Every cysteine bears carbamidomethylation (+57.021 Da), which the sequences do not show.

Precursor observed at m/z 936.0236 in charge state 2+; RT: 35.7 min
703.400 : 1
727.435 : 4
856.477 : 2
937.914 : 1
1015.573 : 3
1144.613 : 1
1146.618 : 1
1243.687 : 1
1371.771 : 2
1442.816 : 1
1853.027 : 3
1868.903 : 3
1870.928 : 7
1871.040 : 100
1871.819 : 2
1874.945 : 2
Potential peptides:
  LSDLAKVEGGVVDLNTLK (0.90)
Mods: none; Chemical formula: C82H143N21O28; Calculated mass: 1870.0411 Da; Error: -4.5 ppm; Share of listed intensity explained: 86%; Backbone bonds with an ion: 6 of 17; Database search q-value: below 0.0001; Protein: Large ribosomal subunit protein uL15 (rplO, P66072); Organism: Escherichia coli; Observed mass: 1870.033 Da; Order not shown by the fragments: L1-L4, G9-V12, D13-K18
Peak identities: 1871.04 parent, 727.44 b7, 1015.57 y10, 856.48 b8, 1371.77 y13, 1243.69 y12, 1144.61 y11, 1442.82 y14, 703.40 y6

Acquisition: Species listed for the study: Saccharomyces cerevisiae and Escherichia coli str. K-12 substr. W3110. The sample: extract: newly synthesised protein eluate (amino acid-blocked streptavidin beads). The digest was prepared with trypsin. Instrument used: Bruker Daltonics timsTOF series.